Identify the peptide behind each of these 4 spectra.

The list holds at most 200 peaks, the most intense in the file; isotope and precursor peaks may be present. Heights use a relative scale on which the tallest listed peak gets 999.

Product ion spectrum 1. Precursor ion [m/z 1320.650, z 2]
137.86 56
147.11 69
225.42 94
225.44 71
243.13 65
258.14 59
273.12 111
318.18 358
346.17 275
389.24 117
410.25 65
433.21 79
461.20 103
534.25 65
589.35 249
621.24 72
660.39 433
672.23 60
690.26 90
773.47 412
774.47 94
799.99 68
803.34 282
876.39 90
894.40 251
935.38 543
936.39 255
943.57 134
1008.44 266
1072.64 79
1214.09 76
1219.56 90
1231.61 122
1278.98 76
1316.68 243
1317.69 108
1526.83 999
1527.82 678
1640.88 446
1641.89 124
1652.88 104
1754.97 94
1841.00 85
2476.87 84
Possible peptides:
  (ac)-M(ox)VYSTC(cam)SLNPIEDEAVIASLLEK, probability 99%
Elemental formula: C114H186N26O41S2
Cleavages seen: 11 of 22
Protein match: RNA cytosine C(5)-methyltransferase NSUN2 (NSUN2, Q08J23)
Fragment annotation: [(147.11, "y1"), (258.14, "y2-H2O"), (389.24, "y3"), (589.35, "y5"), (660.39, "y6"), (773.47, "y7"), (774.47, "y7 13C"), (943.57, "y9"), (1072.64, "y10"), (1316.68, "y12"), (1317.69, "y12 13C"), (1526.83, "y14"), (1527.82, "y14 13C"), (1640.88, "y15"), (1641.89, "y15 13C"), (1841.00, "y17")]

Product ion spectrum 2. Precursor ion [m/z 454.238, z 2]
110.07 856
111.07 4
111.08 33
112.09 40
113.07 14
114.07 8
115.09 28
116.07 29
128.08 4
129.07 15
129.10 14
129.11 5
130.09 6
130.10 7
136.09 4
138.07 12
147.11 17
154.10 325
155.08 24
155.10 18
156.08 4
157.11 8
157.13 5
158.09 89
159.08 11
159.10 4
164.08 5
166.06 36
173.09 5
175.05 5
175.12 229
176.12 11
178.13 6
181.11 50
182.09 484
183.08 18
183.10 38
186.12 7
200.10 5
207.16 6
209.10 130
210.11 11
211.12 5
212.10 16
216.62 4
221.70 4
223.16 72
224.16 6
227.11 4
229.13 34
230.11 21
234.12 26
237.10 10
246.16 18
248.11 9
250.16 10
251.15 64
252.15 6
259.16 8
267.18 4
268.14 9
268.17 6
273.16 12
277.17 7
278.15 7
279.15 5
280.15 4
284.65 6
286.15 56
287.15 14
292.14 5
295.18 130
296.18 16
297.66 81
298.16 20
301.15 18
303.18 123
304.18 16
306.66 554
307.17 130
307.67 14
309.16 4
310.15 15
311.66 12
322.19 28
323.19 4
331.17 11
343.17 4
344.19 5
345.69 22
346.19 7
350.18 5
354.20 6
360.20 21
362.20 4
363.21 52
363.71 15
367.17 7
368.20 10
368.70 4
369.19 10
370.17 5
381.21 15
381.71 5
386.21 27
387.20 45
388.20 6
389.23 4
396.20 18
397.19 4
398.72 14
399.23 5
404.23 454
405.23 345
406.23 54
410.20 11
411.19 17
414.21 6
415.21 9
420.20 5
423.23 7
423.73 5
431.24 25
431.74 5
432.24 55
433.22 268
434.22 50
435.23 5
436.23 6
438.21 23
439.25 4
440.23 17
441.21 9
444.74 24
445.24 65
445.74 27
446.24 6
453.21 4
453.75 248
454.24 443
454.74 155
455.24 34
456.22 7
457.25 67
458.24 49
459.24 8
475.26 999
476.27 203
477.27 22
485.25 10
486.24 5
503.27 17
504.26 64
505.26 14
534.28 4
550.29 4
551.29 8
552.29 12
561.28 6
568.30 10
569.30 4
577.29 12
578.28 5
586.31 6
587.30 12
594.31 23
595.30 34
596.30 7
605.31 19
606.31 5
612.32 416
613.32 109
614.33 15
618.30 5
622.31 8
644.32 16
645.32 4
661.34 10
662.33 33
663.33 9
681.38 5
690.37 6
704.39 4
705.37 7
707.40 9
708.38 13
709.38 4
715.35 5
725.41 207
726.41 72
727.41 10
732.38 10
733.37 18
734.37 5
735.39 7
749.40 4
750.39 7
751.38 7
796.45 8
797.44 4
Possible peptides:
  (pyro)-QALHATGAR, probability 90%
Elemental formula: C38H62N14O12
Cleavages seen: 8 of 8
Protein match: L-xylulose reductase (DCXR, Q7Z4W1)
Fragment annotation: [(110.07, "imm H"), (111.08, "imm H 13C"), (112.09, "imm R-NH3"), (129.07, "int(GA)"), (129.11, "imm R"), (155.08, "a2"), (157.11, "y1-H2O"), (158.09, "y1-NH3"), (159.08, "int(TG)"), (159.10, "y1-NH3 13C"), (173.09, "int(AT)"), (175.12, "y1"), (176.12, "y1 13C"), (181.11, "int(HA-CO)"), (183.08, "b2"), (209.10, "int(HA)"), (210.11, "int(HA) 13C"), (212.10, "int(ATG-H2O)"), (223.16, "int(LH-CO)"), (224.16, "int(LH-CO) 13C"), (229.13, "y2-NH3"), (230.11, "int(ATG)"), (246.16, "y2"), (251.15, "int(LH)"), (252.15, "int(LH) 13C"), (268.17, "a3"), (278.15, "b3-H2O"), (286.15, "y3-NH3"), (287.15, "y3-NH3 13C"), (292.14, "int(HAT-H2O)"), (297.66, "y6-H2O^2"), (298.16, "y6-H2O^2 13C"), (301.15, "int(ATGA)"), (303.18, "y3"), (304.18, "y3 13C"), (306.66, "y6^2"), (307.17, "y6^2 13C"), (307.67, "y6^2 13C2"), (310.15, "int(HAT)"), (322.19, "int(ALH)"), (323.19, "int(ALH) 13C"), (354.20, "y7-H2O^2"), (363.21, "y7^2"), (363.71, "y7^2 13C"), (367.17, "int(HATG)"), (386.21, "y4-H2O"), (387.20, "y4-NH3"), (388.20, "y4-NH3 13C"), (398.72, "y8^2"), (399.23, "y8^2 13C"), (404.23, "y4"), (405.23, "a4"), (406.23, "a4 13C"), (415.21, "b4-H2O"), (433.22, "b4"), (434.22, "b4 13C"), (435.23, "b4 13C2"), (445.24, "precursor-H2O^2"), (445.74, "precursor-H2O^2 13C"), (446.24, "precursor-H2O^2 13C2"), (454.24, "precursor^2"), (454.74, "precursor^2 13C"), (455.24, "precursor^2 13C2"), (457.25, "y5-H2O"), (458.24, "y5-NH3"), (475.26, "y5"), (476.27, "a5"), (477.27, "a5 13C"), (486.24, "b5-H2O"), (504.26, "b5"), (505.26, "b5 13C"), (587.30, "b6-H2O"), (594.31, "y6-H2O"), (595.30, "y6-NH3"), (596.30, "y6-NH3 13C"), (605.31, "b6"), (606.31, "b6 13C"), (612.32, "y6"), (613.32, "y6 13C"), (614.33, "y6 13C2"), (644.32, "b7-H2O"), (645.32, "b7-H2O 13C"), (662.33, "b7"), (663.33, "b7 13C"), (705.37, "a8"), (707.40, "y7-H2O"), (708.38, "y7-NH3"), (709.38, "y7-NH3 13C"), (715.35, "b8-H2O"), (725.41, "y7"), (726.41, "y7 13C"), (727.41, "y7 13C2"), (733.37, "b8"), (734.37, "b8 13C"), (796.45, "y8"), (797.44, "y8 13C")]

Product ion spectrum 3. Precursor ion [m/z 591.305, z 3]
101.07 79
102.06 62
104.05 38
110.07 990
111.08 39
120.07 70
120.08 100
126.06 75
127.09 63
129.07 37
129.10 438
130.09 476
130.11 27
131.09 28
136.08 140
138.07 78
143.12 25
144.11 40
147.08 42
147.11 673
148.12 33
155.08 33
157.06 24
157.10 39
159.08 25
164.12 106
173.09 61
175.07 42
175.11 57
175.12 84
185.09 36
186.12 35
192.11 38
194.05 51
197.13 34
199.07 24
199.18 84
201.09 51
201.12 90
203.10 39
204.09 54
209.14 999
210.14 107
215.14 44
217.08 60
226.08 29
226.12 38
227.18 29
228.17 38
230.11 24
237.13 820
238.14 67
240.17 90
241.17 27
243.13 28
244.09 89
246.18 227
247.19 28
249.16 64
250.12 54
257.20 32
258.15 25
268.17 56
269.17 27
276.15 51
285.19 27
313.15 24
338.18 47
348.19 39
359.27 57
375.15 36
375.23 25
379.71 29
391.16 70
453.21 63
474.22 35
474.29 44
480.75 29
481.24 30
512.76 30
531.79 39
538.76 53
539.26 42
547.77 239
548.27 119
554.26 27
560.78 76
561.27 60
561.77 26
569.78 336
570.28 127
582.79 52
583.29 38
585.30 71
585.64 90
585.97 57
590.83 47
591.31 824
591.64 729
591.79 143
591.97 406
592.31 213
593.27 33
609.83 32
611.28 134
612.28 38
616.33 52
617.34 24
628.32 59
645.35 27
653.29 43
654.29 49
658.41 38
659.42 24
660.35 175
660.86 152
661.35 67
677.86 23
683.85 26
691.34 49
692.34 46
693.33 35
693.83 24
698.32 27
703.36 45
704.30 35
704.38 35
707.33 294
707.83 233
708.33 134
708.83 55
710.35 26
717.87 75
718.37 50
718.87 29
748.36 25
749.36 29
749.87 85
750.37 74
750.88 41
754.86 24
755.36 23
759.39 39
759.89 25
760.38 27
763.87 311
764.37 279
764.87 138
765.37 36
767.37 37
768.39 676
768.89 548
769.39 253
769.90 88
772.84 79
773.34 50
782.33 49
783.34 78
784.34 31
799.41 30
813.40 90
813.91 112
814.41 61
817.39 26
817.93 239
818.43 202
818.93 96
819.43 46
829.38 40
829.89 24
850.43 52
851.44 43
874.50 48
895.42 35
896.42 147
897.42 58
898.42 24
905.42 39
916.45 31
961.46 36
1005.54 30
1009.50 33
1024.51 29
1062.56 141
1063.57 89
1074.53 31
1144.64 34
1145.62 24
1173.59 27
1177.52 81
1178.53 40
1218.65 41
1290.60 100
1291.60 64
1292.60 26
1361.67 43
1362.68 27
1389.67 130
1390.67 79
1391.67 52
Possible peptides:
  HVTDTGVGMTREELVK, probability 99%
Elemental formula: C74H126N22O26S
Cleavages seen: 12 of 15
Protein match: Endoplasmin (HSP90B1, P14625)
Fragment annotation: [(102.06, "imm E"), (104.05, "imm M"), (110.07, "imm H"), (111.08, "imm H 13C"), (129.10, "y1-H2O"), (130.09, "y1-NH3"), (130.11, "y1-H2O 13C"), (131.09, "y1-NH3 13C"), (147.11, "y1"), (148.12, "y1 13C"), (157.10, "int(GV)"), (159.08, "int(TG)"), (199.07, "int(TD-H2O)"), (201.12, "int(VT)"), (209.14, "a2"), (210.14, "a2 13C"), (215.14, "int(EL-CO)"), (217.08, "int(TD)"), (228.17, "y2-H2O"), (237.13, "b2"), (238.14, "b2 13C"), (243.13, "int(EL)"), (246.18, "y2"), (247.19, "y2 13C"), (258.15, "int(TGV)"), (338.18, "b3"), (359.27, "y3"), (375.15, "int(TDTG)"), (453.21, "b4"), (531.79, "y9^2"), (554.26, "b5"), (585.30, "precursor-H2O^3"), (585.64, "precursor-NH3^3"), (585.97, "precursor-NH3^3 13C"), (591.31, "precursor^3"), (591.64, "precursor^3 13C"), (591.97, "precursor^3 13C2"), (592.31, "precursor^3 13C3"), (593.27, "b6-H2O"), (609.83, "y11^2"), (611.28, "b6"), (612.28, "b6 13C"), (660.35, "y12^2"), (660.86, "y12^2 13C"), (661.35, "y12^2 13C2"), (698.32, "b13-H2O^2"), (707.33, "b13^2"), (707.83, "b13^2 13C"), (708.33, "b13^2 13C2"), (708.83, "b13^2 13C3"), (710.35, "b7"), (717.87, "y13^2"), (718.37, "y13^2 13C"), (718.87, "y13^2 13C2"), (749.36, "b8-H2O"), (754.86, "b14-H2O^2"), (755.36, "b14-H2O^2 13C"), (759.39, "y14-H2O^2"), (759.89, "y14-H2O^2 13C"), (763.87, "b14^2"), (764.37, "b14^2 13C"), (764.87, "b14^2 13C2"), (765.37, "b14^2 13C3"), (767.37, "b8"), (768.39, "y14^2"), (768.89, "y14^2 13C"), (769.39, "y14^2 13C2"), (769.90, "y14^2 13C3"), (813.40, "b15^2"), (813.91, "b15^2 13C"), (814.41, "b15^2 13C2"), (817.93, "y15^2"), (818.43, "y15^2 13C"), (818.93, "y15^2 13C2"), (819.43, "y15^2 13C3"), (874.50, "y7"), (1005.54, "y8"), (1062.56, "y9"), (1063.57, "y9 13C"), (1218.65, "y11")]

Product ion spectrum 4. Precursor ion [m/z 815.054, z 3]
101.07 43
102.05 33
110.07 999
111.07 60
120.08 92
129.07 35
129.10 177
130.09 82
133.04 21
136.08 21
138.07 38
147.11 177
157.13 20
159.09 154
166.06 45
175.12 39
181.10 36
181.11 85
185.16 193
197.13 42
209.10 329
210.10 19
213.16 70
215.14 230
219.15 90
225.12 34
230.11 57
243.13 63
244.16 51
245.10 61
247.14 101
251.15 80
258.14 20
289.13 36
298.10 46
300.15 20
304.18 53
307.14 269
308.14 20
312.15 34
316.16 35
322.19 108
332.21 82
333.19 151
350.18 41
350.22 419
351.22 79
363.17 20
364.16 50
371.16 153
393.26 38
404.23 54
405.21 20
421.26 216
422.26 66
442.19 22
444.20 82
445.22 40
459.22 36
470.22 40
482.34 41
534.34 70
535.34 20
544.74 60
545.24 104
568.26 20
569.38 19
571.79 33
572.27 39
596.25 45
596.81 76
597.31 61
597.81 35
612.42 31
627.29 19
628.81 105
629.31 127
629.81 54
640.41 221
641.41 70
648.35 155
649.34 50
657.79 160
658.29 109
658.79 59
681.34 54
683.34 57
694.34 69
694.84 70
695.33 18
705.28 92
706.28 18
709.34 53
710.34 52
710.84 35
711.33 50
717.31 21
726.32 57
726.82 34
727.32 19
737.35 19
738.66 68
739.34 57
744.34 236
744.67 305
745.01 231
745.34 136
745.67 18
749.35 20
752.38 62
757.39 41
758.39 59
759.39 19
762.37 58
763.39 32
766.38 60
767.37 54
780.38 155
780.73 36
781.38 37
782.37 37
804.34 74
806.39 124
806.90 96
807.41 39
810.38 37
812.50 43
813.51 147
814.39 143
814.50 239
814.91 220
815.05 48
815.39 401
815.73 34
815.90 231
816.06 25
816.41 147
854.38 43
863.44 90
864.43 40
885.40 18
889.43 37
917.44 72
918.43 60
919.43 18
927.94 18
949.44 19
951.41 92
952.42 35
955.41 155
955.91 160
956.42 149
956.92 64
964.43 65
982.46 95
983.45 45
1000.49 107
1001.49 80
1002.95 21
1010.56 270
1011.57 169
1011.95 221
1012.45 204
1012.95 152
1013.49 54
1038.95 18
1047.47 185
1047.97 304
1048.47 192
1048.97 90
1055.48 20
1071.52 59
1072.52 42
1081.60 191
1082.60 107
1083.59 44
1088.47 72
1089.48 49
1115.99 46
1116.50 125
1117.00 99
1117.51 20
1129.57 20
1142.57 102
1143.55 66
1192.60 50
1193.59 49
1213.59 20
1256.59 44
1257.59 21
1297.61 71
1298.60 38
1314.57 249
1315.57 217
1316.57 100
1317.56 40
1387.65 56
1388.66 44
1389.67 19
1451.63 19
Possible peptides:
  VIHALGQSWHPEHFVC(cam)THC(cam)K, probability 99%
Elemental formula: C109H159N33O28S2
Cleavages seen: 14 of 19
Protein match: Leupaxin (LPXN, O60711)
Fragment annotation: [(101.07, "imm Q"), (102.05, "imm E"), (110.07, "imm H"), (111.07, "imm H 13C"), (120.08, "imm F"), (129.10, "y1-H2O"), (130.09, "y1-NH3"), (133.04, "imm C(cam)"), (147.11, "y1"), (159.09, "imm W"), (181.11, "int(HA-CO)"), (185.16, "a2"), (209.10, "int(HA)"), (210.10, "int(HA) 13C"), (213.16, "b2"), (219.15, "int(FV-CO)"), (247.14, "int(FV)"), (251.15, "int(IH)"), (289.13, "y2-H2O"), (298.10, "int(HC(cam))"), (307.14, "y2"), (308.14, "y2 13C"), (322.19, "int(IHA)"), (332.21, "b3-H2O"), (350.22, "b3"), (351.22, "b3 13C"), (364.16, "int(HPE)"), (393.26, "a4"), (421.26, "b4"), (422.26, "b4 13C"), (444.20, "y3"), (534.34, "b5"), (535.34, "b5 13C"), (544.74, "y8^2"), (545.24, "y4"), (657.79, "y10^2"), (658.29, "y10^2 13C"), (658.79, "y10^2 13C2"), (705.28, "y5"), (706.28, "y5 13C"), (717.31, "y11-H2O^2"), (726.32, "y11^2"), (726.82, "y11^2 13C"), (727.32, "y11^2 13C2"), (744.34, "y18^3"), (744.67, "y18^3 13C"), (745.01, "y18^3 13C2"), (745.34, "y18^3 13C3"), (804.34, "y6"), (815.05, "precursor^3"), (951.41, "y7"), (952.42, "y7 13C"), (955.41, "y15^2"), (955.91, "y15^2 13C"), (956.42, "y15^2 13C2"), (956.92, "y15^2 13C3"), (1002.95, "y16-H2O^2"), (1011.95, "y16^2"), (1012.45, "y16^2 13C"), (1012.95, "y16^2 13C2"), (1038.95, "y17-NH3^2"), (1047.47, "y17^2"), (1047.97, "y17^2 13C"), (1048.47, "y17^2 13C2"), (1048.97, "y17^2 13C3"), (1088.47, "y8"), (1089.48, "y8 13C"), (1314.57, "y10"), (1315.57, "y10 13C"), (1316.57, "y10 13C2"), (1317.56, "y10 13C3"), (1451.63, "y11")]

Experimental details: Species of origin: Homo sapiens. Ions fragmented via HCD.